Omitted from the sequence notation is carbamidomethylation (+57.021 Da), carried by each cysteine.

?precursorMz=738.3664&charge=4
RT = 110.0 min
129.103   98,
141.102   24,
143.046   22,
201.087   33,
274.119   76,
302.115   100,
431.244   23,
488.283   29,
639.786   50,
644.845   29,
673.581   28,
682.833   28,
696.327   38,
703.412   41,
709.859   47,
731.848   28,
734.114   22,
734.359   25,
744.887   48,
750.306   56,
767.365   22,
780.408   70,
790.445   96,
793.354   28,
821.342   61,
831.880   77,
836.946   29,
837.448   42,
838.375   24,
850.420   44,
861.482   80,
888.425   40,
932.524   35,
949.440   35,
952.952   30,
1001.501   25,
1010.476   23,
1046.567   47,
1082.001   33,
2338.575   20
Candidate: DYRDAEAKAEEIAAEIENAASSKARIE [99%]
Mods: none | Matched intensity: 67% | Bonds covered: 15 of 26 | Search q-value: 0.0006 | Protein's organism: Trichoplusia ni | Peptide ends: one end was not made by the enzyme | Residues whose order the peaks leave open: D1-E6, A9-E11, S22-K23, A24-E27
Identified fragments:
129.103   98 [unassigned],
141.102   24 [unassigned],
143.046   22 [unassigned],
201.087   33 [int AE],
274.119   76 [unassigned],
302.115   100 [unassigned],
431.244   23 [y8(2+)],
488.283   29 [y4],
639.786   50 [b11(2+)],
644.845   29 [y12(2+)],
673.581   28 [unassigned],
682.833   28 [unassigned],
696.327   38 [b12(2+)],
703.412   41 [y6],
709.859   47 [unassigned],
731.848   28 [b13(2+)],
734.114   22 [p-NH3(4+)],
734.359   25 [p-NH3(4+) M+1],
744.887   48 [y14(2+)],
750.306   56 [b6],
767.365   22 [b14(2+)],
780.408   70 [y15(2+)],
790.445   96 [y7],
793.354   28 [a7],
821.342   61 [b7],
831.880   77 [b15(2+)],
836.946   29 [y16(2+)],
837.448   42 [y16(2+) M+1],
838.375   24 [unassigned],
850.420   44 [unassigned],
861.482   80 [y8],
888.425   40 [b16(2+)],
932.524   35 [y9],
949.440   35 [b8],
952.952   30 [b17(2+)],
1001.501   25 [y19(2+)],
1010.476   23 [unassigned],
1046.567   47 [y10],
1082.001   33 [unassigned],
2338.575   20 [unassigned]

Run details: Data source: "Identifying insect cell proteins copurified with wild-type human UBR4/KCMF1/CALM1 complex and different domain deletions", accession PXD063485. Sample species: Trichoplusia ni. Conditions of this sample: strain: High Five cells; material: purified recombinant human UBR4/KCMF1/CALM1 complex with copurified insect proteins; extract: HisTrap affinity and size-exclusion purification. Peptides were generated by digestion with Asp-N. The instrument was Orbitrap Exploris 480, and the fragmentation method was HCD.